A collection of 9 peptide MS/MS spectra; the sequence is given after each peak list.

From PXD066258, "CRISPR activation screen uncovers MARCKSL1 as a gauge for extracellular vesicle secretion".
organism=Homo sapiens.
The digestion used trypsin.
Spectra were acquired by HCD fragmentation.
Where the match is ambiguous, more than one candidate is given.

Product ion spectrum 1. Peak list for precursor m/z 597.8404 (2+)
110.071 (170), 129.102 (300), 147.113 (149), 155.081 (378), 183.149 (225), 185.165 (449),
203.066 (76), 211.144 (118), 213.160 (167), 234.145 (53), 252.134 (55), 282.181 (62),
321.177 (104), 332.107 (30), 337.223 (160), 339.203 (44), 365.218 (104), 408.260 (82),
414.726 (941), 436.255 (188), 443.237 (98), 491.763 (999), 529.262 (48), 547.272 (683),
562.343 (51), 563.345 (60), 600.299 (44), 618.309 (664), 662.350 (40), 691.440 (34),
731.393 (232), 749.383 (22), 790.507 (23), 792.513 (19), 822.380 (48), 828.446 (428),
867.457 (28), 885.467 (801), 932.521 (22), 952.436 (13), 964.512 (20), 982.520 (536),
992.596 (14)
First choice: VLPGPIAPESSK
Reliability: confident
Mass error: +0.6 ppm
Fragment assignments:
129.102  y1-H2O+
147.113  y1+
155.081  internal-PG
183.149  internal-LP-CO
185.165  a2+
211.144  internal-LP
213.160  b2+
234.145  y2+
252.134  internal-PGP
282.181  internal-PIA
321.177  y3+
339.203  internal-GPIA
365.218  internal-LPGP
414.726  y8++
436.255  internal-PGPIA
443.237  y9++
491.763  y10++
529.262  y5-H2O+
547.272  y5+
600.299  y6-H2O+
618.309  y6+
731.393  y7+
828.446  y8+
867.457  y9-H2O+
885.467  y9+
964.512  y10-H2O+
982.520  y10+

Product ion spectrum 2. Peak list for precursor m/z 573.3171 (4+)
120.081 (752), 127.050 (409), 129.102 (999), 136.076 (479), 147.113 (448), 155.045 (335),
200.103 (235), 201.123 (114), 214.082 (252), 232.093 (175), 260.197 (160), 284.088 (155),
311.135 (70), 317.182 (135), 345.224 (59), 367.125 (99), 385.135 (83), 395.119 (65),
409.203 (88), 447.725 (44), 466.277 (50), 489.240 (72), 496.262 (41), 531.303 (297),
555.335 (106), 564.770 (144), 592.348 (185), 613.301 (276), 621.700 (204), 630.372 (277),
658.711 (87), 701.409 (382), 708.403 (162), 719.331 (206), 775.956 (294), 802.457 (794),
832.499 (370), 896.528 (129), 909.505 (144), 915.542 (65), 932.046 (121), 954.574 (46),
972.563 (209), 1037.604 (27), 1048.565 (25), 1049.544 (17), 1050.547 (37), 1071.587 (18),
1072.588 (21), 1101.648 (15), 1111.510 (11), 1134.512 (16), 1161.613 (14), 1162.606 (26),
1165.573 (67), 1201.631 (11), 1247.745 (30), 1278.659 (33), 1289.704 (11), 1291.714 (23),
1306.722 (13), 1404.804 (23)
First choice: KFIKPIFTDESYLELYRK
Reliability: fairly confident
Mass error: -0.7 ppm
Fragment assignments:
120.081  immonium F
129.102  y1-H2O+
136.076  immonium Y
147.113  y1+
466.277  y3+
708.403  y5+
1071.587  y8+
1072.588  b17++
1306.722  b11+

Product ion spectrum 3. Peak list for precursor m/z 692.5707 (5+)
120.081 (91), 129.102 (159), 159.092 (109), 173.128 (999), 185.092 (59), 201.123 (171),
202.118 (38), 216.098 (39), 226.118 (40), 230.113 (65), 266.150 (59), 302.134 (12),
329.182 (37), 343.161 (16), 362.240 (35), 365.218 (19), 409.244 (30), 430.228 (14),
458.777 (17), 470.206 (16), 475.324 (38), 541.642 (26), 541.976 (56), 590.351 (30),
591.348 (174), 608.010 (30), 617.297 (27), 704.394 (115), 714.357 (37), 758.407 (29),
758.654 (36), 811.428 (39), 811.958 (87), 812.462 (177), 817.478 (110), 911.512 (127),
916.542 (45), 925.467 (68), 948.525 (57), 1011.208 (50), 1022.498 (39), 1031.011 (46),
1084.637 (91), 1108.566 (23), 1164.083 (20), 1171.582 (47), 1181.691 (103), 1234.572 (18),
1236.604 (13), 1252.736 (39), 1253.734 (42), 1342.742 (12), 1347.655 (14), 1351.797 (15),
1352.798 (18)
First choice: SIQTPQSHGTLTAELWDNKVAPPAVLNDISKK
Reliability: fairly confident
Mass error: -1.0 ppm
Fragment assignments:
129.102  y1-H2O+
159.092  immonium W
173.128  a2+
201.123  b2+
202.118  internal-QT-CO
216.098  internal-QS
226.118  internal-PQ
230.113  internal-QT
266.150  internal-APP
302.134  internal-TAE
329.182  b3+
343.161  internal-LND
362.240  y3+
365.218  internal-VAPP
409.244  y7++
430.228  b4+
458.777  y8++
475.324  y4+
590.351  y5+
591.348  y11++
704.394  y6+
817.478  y7+
916.542  y8+
1084.637  y10+
1181.691  y11+
1252.736  y12+
1253.734  y12+ isotope
1351.797  y13+
1352.798  y13+ isotope

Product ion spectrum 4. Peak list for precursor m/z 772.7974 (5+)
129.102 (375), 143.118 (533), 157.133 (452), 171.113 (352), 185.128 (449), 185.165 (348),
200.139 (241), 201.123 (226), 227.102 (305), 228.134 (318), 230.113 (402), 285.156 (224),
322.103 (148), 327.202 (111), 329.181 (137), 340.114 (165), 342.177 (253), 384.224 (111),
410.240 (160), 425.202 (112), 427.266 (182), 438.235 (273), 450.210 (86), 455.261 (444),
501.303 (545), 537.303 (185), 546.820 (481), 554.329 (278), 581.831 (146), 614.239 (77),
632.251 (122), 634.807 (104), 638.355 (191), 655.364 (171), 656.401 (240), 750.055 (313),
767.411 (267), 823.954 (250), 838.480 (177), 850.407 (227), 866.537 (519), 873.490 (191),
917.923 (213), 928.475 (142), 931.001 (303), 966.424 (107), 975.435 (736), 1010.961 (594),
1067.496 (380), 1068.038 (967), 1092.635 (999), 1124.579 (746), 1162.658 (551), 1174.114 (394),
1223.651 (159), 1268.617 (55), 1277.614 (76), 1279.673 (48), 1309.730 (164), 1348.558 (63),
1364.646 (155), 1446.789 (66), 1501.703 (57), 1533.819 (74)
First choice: AVGNIVTGTDEQTQVVLNC(cam)DVLSHFPNLLSHPKEK
Reliability: confident
Mass error: -1.8 ppm
Fragment assignments:
129.102  y1-H2O+
143.118  a2+
171.113  b2+
200.139  a3+
201.123  internal-VT
228.134  b3+
230.113  internal-QT
285.156  internal-GNI
327.202  internal-NIV
329.181  internal-TQV
342.177  b4+
384.224  internal-VGNI
427.266  a5+
438.235  b5-NH3+
455.261  b5+
501.303  y4+
537.303  b6-NH3+
554.329  b6+
581.831  y10++
638.355  y5+
655.364  y11++
750.055  y19+++
767.411  y13++
823.954  y14++
838.480  y7+
873.490  y15++
928.475  b10+
931.001  y16++
1068.038  y18++
1124.579  y19++
1162.658  y10+
1174.114  y20++
1223.651  y21++
1268.617  b13-H2O+
1309.730  y11+
1446.789  y12+
1533.819  y13+

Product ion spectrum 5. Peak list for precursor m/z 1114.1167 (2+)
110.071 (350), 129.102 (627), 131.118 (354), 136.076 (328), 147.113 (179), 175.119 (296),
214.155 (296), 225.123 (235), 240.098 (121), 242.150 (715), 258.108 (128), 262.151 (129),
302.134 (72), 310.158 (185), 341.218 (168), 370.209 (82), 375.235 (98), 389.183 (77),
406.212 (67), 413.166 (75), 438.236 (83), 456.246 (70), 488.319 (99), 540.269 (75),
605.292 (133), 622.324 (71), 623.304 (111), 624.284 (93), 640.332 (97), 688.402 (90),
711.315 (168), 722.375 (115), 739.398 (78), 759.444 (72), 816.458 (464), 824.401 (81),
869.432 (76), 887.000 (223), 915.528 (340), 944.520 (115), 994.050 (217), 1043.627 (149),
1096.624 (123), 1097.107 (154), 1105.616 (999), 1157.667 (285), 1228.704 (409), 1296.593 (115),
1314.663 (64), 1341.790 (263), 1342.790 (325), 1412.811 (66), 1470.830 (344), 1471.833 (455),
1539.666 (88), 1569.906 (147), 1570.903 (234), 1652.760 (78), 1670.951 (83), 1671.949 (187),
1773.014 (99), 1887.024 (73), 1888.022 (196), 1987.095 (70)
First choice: QLVDTTVELANKVGAAEIISR
Reliability: confident
Mass error: -1.4 ppm
Fragment assignments:
175.119  y1+
214.155  a2+
225.123  b2-NH3+
242.150  b2+
262.151  y2+
341.218  b3+
375.235  y3+
438.236  b4-H2O+
456.246  b4+
488.319  y4+
540.269  b5-NH3+
640.332  b6-H2O+
688.402  y6+
739.398  b7-H2O+
759.444  y7+
816.458  y8+
869.432  b8-NH3+
915.528  y9+
1043.627  y10+
1105.616  precursor-NH3++
1157.667  y11+
1228.704  y12+
1341.790  y13+
1342.790  y13+ isotope
1470.830  y14+
1471.833  y14+ isotope
1569.906  y15+
1570.903  y15+ isotope
1670.951  y16+
1887.024  y18+

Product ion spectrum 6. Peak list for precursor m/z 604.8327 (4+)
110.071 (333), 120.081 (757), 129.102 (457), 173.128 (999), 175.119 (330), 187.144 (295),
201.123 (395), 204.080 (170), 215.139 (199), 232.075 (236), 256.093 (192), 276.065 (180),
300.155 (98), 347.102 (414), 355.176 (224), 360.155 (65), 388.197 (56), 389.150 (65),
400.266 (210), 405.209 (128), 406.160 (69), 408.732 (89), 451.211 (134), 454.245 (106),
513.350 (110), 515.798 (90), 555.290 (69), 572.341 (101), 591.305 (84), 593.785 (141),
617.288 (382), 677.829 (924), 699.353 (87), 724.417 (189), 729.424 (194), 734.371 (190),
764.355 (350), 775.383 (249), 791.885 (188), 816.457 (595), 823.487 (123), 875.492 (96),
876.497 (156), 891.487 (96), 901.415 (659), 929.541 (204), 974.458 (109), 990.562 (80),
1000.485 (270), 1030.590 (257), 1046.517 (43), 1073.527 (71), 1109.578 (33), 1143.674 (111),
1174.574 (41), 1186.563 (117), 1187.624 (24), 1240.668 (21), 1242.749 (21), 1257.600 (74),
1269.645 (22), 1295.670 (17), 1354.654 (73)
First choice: TVSKMQLEEQVLTISSEIPKR
Reliability: confident
Mass error: -1.1 ppm
Fragment assignments:
173.128  a2+
175.119  y1+
201.123  b2+
400.266  y3+
408.732  y7++
513.350  y4+
515.798  y9++
572.341  y10++
729.424  y6+
816.457  y7+
929.541  y8+
1030.590  y9+
1046.517  b9+
1143.674  y10+
1174.574  b10+
1242.749  y11+

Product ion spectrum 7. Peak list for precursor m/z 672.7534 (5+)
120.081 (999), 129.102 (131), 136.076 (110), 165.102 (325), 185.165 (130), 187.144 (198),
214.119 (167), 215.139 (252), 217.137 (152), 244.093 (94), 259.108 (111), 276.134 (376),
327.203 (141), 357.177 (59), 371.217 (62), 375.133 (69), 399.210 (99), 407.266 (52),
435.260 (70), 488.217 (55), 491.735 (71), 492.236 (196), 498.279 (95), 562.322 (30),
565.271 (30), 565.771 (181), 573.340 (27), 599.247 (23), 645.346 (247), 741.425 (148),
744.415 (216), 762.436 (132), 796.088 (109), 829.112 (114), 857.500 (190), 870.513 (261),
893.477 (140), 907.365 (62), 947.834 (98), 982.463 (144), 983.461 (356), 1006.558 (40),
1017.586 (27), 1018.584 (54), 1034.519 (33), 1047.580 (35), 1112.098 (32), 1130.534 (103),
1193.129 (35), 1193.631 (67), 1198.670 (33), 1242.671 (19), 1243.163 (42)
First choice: FQIMNEIVYEKIMEHAGKNQVLVFVHSR
Reliability: fairly confident
Mass error: -0.4 ppm
Fragment assignments:
120.081  immonium F
136.076  immonium Y
259.108  b2-NH3+
276.134  b2+
357.177  internal-NEI
375.133  internal-MNE
399.210  y3+
488.217  internal-IMNE
498.279  y4+
645.346  y5+
744.415  y6+
857.500  y7+
1193.129  y20++
1193.631  y20++ isotope
1198.670  y10+
1242.671  y21++
1243.163  y21++ isotope

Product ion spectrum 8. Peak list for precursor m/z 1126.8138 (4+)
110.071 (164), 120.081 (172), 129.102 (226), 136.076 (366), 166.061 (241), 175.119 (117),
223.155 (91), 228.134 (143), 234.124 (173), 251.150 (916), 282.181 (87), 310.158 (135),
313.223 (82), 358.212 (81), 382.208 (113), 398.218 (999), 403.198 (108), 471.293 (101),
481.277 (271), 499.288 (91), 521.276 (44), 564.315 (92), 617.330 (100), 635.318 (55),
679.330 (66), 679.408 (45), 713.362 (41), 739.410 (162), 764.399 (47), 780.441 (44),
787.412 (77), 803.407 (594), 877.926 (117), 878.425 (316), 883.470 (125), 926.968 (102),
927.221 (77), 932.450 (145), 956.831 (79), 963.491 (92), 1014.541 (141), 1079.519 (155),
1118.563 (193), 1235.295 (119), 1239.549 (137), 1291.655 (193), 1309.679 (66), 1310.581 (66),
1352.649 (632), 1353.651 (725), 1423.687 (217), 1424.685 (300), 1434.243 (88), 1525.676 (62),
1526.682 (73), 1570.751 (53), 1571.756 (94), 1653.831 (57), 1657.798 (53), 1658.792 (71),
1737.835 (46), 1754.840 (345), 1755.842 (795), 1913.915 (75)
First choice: IHFPLATYAPVISAEKAYHEQLSVAEITNAC(cam)FEPANQM(ox)VK
Reliability: fairly confident
Mass error: +0.4 ppm
Fragment assignments:
110.071  immonium H
120.081  immonium F
129.102  y1-H2O+
136.076  immonium Y
223.155  a2+
251.150  b2+
282.181  internal-PLA
358.212  internal-FPL
398.218  b3+
521.276  y4+
617.330  internal-PLATYA
635.318  y5+
739.410  y7-CH4SO+
780.441  b7+
803.407  y7+
932.450  y8+
1014.541  b9+
1079.519  y9+
1239.549  y10+
1310.581  y11+
1525.676  y13+
1526.682  y13+ isotope

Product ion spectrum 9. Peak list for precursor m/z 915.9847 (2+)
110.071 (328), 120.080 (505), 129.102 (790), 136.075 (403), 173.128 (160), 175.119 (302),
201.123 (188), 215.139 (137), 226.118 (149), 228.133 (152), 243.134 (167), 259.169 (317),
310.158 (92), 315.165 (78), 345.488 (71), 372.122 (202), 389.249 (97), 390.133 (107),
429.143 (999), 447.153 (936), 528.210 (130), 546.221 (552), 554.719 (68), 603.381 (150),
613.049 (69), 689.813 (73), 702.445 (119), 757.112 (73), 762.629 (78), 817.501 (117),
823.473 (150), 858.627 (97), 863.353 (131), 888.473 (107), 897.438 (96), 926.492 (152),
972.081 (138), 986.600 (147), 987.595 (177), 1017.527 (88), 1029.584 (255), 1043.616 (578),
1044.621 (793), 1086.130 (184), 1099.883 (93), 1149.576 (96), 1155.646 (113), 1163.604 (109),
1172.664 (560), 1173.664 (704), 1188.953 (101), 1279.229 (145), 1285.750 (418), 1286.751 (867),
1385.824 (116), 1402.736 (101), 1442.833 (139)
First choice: (ac)-MDTGVIEGGLNVTLTIR
Reliability: confident
Mass error: -0.5 ppm
Fragment assignments:
175.119  y1+
228.133  internal-GGL
315.165  internal-NVT
372.122  b3-H2O+
389.249  y3+
390.133  b3+
429.143  b4-H2O+
447.153  b4+
528.210  b5-H2O+
546.221  b5+
603.381  y5+
702.445  y6+
986.600  y9+
987.595  y9+ isotope
1043.616  y10+
1155.646  y11-NH3+
1172.664  y11+
1173.664  y11+ isotope
1285.750  y12+